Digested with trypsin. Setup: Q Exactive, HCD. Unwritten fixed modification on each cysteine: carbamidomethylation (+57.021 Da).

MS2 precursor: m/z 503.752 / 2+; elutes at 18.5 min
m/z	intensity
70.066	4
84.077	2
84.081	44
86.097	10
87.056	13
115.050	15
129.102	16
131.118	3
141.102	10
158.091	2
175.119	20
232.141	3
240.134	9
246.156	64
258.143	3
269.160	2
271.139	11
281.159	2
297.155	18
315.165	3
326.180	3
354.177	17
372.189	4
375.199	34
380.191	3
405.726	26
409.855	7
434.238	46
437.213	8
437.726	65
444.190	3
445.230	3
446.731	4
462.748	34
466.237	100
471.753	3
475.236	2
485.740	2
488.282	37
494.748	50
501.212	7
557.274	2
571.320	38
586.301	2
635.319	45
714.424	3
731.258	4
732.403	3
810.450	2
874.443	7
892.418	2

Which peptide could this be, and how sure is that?
- EK(gg)M(ox)LEAR (secure, 99%)

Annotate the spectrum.
86.097 (imm L/I) | 158.091 (y1-17) | 175.119 (y1) | 246.156 (y2) | 354.177 (b2-18) | 372.189 (b2) | 375.199 (y3) | 471.753 (precursor-64^2) | 488.282 (y4) | 494.748 (precursor-18^2) | 501.212 (b3-18) | 571.320 (y5-64) | 635.319 (y5)

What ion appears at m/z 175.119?
The peak at m/z 175.119 belongs to y1, i.e. the last residue (R), charge 1+.

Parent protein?
Large neutral amino acids transporter small subunit 1 (Slc7a5, Q9Z127), residues 27 to 33.